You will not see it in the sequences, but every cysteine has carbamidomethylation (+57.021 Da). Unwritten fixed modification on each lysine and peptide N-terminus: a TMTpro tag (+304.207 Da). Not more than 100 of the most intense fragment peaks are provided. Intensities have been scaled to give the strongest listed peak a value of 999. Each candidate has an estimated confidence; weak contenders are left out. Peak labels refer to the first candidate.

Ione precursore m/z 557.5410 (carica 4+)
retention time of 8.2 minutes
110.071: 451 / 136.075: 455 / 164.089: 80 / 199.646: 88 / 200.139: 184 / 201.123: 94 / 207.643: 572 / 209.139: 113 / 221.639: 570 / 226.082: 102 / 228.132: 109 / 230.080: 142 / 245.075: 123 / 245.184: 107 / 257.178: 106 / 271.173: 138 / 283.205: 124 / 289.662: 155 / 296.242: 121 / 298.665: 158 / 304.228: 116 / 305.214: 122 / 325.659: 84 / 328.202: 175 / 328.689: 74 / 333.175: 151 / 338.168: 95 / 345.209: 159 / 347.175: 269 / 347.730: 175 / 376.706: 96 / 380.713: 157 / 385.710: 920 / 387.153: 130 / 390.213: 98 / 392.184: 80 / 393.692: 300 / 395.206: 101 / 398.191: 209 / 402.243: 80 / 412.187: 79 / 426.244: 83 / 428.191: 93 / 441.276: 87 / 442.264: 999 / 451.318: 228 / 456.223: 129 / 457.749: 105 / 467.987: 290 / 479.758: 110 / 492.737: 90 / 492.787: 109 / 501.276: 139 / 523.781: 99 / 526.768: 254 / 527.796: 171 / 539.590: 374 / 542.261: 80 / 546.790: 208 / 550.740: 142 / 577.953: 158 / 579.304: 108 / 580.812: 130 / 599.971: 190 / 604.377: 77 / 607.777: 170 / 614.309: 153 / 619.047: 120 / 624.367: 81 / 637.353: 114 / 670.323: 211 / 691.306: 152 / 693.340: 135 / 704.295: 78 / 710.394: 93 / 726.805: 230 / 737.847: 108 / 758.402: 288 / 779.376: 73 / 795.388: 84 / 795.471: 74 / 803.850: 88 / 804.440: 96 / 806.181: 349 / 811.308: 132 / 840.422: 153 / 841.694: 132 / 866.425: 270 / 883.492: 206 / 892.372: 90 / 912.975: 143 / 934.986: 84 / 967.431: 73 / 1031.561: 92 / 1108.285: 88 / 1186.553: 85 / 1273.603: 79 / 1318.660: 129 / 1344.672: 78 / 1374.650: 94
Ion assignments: 442.264: b1; 385.710: b4²⁺; 221.639: b1²⁺; 136.075: immonium Y; 110.071: immonium H; 866.425: b12²⁺; 526.768: y9²⁺; 883.492: b5; 328.202: b3²⁺; 577.953: b12³⁺; 271.173: b2²⁺; 693.340: b9-H2O²⁺; 305.214: whole tag; 579.304: b7-H2O²⁺; 245.184: y2; 523.781: b6²⁺; 376.706: b4-H2O²⁺; 325.659: y6-H2O²⁺; 1273.603: b8-NH3; 1344.672: y11
First choice: HVNDLYEDLRDGHNLI
Match confidence: 0.99
Runners-up: none
Chemical formula: C91[13C]7H152N26[15N]2O31
Monoisotopic mass: 2226.1354 Da
Error: -0.2 ppm
Bond coverage: 9 of 15
Organism: Homo sapiens
Termini: one end was not made by the enzyme

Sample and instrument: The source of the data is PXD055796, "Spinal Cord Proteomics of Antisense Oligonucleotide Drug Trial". The sample was sourced from Homo sapiens. Experimental condition: run type: fraction series; material: spinal cord tissue; extract: high-pH reversed-phase peptide fraction; fraction: 58. Protein digestion was performed with trypsin. Mass spectrometer: Orbitrap Astral. Fragmentation method: HCD.